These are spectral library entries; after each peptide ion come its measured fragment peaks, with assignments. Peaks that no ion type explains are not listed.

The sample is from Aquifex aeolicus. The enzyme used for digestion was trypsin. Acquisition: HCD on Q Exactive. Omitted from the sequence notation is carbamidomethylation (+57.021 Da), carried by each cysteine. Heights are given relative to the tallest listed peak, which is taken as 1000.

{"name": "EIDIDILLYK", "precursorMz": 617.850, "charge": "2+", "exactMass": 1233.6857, "mz": [215.1390, 764.4518, 310.1759, 992.5618, 340.1502, 342.2021, 243.1332, 225.1232, 423.2607, 536.3444, 455.2876, 457.2318, 877.5438, 344.1461, 649.4318, 568.2587, 358.1602], "int": [1000, 618, 465, 443, 283, 270, 263, 243, 220, 205, 202, 189, 181, 177, 134, 124, 121], "annotation": ["a2", "y6", "y2", "y8", "b3-H2O", "internal-IDI", "b2", "b2-H2O", "y3", "y4", "internal-IDIL", "internal-IDID", "y7", "internal-DID", "y5", "b5-H2O", "b3"]}
Reliability: very high

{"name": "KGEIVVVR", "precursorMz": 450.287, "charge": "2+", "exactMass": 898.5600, "mz": [771.4728, 175.1192, 585.4084, 441.7754, 714.4496, 472.3249, 373.2567, 609.3634, 298.1403, 186.1235, 169.0973, 527.3201], "int": [1000, 279, 244, 229, 212, 202, 78, 74, 61, 57, 52, 38], "annotation": ["y7", "y1", "y5", "parent-NH3++", "y6", "y4", "y3", "b6-NH3", "b3-NH3", "b2", "b2-NH3", "b5"]}
Reliability: very high

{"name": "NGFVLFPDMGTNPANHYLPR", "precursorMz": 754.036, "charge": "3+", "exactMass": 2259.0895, "mz": [791.8744, 319.1395, 967.5093, 865.9105, 865.4058, 1164.5928, 272.1722, 685.8364, 172.0714, 1239.6163, 783.3627, 1081.5524, 175.1185, 418.2073, 685.3801, 921.9499, 856.9020, 870.4484, 385.2549, 291.1453, 548.3185, 1370.6610], "int": [1000, 911, 705, 509, 426, 406, 305, 257, 237, 216, 205, 204, 179, 164, 157, 135, 135, 126, 124, 122, 116, 108], "annotation": ["y14++", "b3", "y8", "y15++ isotope", "y15++", "y10-H2O", "y2", "y12++", "b2", "y11", "y14-NH3++", "y9", "y1", "b4", "y5", "y16++", "b16++", "y7", "y3", "a3", "y4", "y12"]}
Reliability: very high

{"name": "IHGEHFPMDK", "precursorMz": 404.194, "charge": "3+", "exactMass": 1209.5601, "mz": [490.2332, 262.1397, 574.2707, 324.1311, 344.1280, 549.2501, 461.1874, 546.2792, 251.1502, 637.2965, 393.1799, 245.6202, 387.6826, 437.2150, 287.6401, 366.4986, 223.1553, 480.7141, 306.1202, 721.3400], "int": [1000, 469, 422, 335, 319, 285, 270, 264, 255, 216, 207, 194, 163, 162, 158, 146, 142, 141, 141, 94], "annotation": ["y4", "y2", "b5", "internal-HGE", "internal-PMD", "y9++", "internal-HGEH", "a5", "b2", "y5", "y3", "y4++", "y6++", "b4", "b5++", "y9+++", "a2", "y8++", "internal-HGE-H2O", "b6"]}
Reliability: very high

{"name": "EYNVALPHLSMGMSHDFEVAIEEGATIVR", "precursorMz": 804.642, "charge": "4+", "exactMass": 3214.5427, "mz": [616.3766, 874.4617, 745.4190, 1115.5054, 265.1176, 1106.5026, 488.3188, 389.1444, 229.1177, 1020.9501, 987.5432, 1115.0037, 559.3565, 1058.5917, 1106.0028, 559.2527, 201.1230, 1070.4835, 488.2133, 1029.9534, 1079.4884, 175.1187, 243.1333, 274.1870, 277.1181, 407.1562, 387.2697, 856.4447, 1263.6177, 293.1131, 285.1556, 215.1390, 214.1189, 690.3455, 275.1022, 186.1229, 506.2271], "int": [1000, 925, 848, 466, 450, 404, 352, 346, 339, 324, 316, 307, 274, 247, 243, 231, 225, 223, 222, 218, 209, 199, 196, 195, 191, 183, 175, 172, 168, 164, 146, 139, 137, 135, 121, 117, 107], "annotation": ["y6", "y8", "y7", "b20++ isotope", "a2", "b20-NH3++", "y4", "b3-H2O", "internal-EV", "b18-H2O++", "y9", "b20++", "y5", "y10", "b20-H2O++", "b5-H2O", "internal-LS", "b19-H2O++", "b4-H2O", "b18++", "b19++", "y1", "internal-IE", "y2", "internal-FE", "b3", "y3", "y8-H2O", "y23++", "b2", "internal-NVA", "internal-TI", "internal-NV", "b6", "b2-H2O", "internal-NV-CO", "b4"]}
Reliability: very high

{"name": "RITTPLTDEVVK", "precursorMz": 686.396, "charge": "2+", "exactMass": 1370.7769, "mz": [1027.5427, 1126.6083, 371.2411, 246.1815, 898.5068, 1225.6843, 1197.6823, 472.2870, 474.2933, 1198.6624, 1098.6190, 783.4681, 514.2767, 677.8893, 682.4286, 449.7536, 217.0816, 245.0772, 215.1392, 383.2361, 441.2487, 345.2494, 197.1282], "int": [1000, 701, 580, 569, 539, 447, 296, 194, 184, 171, 166, 155, 142, 139, 123, 109, 101, 100, 98, 89, 83, 75, 62], "annotation": ["b9", "b10", "b3", "y2", "b8", "b11", "y11-H2O", "b4", "y4", "y11-NH3", "a10", "b7", "b9++", "parent-NH3++", "b6", "b8++", "internal-TD", "internal-DE", "internal-IT", "b7-H2O++", "b8-NH3++", "y3", "internal-IT-H2O"]}
Reliability: very high